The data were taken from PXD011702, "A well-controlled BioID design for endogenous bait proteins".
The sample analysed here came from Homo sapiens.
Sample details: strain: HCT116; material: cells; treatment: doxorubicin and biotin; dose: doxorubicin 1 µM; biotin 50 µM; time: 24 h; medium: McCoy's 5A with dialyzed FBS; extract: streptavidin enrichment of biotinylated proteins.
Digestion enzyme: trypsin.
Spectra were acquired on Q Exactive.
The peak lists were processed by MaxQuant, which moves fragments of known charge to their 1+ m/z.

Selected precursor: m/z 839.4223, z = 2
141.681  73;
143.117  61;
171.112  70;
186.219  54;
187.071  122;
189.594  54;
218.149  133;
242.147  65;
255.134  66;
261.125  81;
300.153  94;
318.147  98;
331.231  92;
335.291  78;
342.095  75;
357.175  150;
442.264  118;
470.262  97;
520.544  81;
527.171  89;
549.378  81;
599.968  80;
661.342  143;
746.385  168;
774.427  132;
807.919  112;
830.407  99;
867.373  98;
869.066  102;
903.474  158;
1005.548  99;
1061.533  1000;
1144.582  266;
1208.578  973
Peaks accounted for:
- y10, 1208.578
- b2 +GE, 187.071
- b3 +L, 300.153
- b4 +G, 357.175
- b5 +I, 470.262
- a5, 442.264
- prec-H2O++, 830.407
Rank 1: GELGILQDAEIEFFP (uncertain, 60%)